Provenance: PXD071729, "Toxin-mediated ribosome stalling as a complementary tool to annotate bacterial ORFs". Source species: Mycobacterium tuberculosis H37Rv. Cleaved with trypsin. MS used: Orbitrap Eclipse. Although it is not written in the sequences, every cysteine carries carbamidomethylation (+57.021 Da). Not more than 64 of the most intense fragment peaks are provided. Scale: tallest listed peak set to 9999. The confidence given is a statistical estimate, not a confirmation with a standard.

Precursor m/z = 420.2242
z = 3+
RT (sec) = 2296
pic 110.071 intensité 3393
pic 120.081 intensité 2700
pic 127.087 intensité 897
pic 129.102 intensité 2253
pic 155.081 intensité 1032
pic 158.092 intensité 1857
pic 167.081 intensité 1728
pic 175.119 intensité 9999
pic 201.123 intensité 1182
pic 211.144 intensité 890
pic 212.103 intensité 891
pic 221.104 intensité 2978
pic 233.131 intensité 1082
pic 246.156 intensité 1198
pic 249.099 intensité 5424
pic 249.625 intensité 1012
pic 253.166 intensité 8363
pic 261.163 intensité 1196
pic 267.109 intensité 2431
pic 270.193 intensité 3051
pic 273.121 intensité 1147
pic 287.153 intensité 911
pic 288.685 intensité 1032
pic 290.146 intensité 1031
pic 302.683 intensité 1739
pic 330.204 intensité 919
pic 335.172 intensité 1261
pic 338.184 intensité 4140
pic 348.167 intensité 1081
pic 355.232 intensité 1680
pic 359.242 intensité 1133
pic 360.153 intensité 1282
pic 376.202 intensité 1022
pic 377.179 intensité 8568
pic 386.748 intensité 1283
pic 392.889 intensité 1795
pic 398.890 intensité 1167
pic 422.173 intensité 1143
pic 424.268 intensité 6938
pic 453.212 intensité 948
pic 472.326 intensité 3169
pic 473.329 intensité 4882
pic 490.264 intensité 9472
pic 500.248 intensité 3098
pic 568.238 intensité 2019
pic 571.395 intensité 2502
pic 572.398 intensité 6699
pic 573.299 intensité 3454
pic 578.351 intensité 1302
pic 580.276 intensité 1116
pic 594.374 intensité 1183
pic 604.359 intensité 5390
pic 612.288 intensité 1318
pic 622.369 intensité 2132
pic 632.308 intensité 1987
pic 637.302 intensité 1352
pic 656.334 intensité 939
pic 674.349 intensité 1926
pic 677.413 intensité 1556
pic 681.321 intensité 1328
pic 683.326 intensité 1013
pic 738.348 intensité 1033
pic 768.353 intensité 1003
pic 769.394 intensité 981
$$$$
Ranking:
1) LRPGPTM[+15.9949]ISDR (confidence 99%)
Modifications: oxidation on M7 | Formula: C52H91N17O17S | Monoisotopic mass: 1257.6500 Da | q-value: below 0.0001 | Protein match: NADH-quinone oxidoreductase subunit D (nuoD, P9WJH5) | Residues: 312-322 | Order taken from the database: L1-R2, P3-G4
Ions assigned: 175.119: y1, 290.146: y2, 377.179: y3, 490.264: y4, 637.302: y5, 738.348: y6, 270.193: b2, 424.268: b4, 261.163: b5^2, 622.369: b6, 158.092: y1-NH3, 273.121: y2-NH3, 360.153: y3-NH3, 573.299: y5-CH4SO, 674.349: y6-CH4SO, 253.166: b2-NH3, 127.087: b2-NH3^2, 604.359: b6-H2O, 302.683: b6-H2O^2, 376.202: b7-H2O^2, 594.374: a6, 398.890: parent-CH4SO^3, 155.081: PG internal, 201.123: IS internal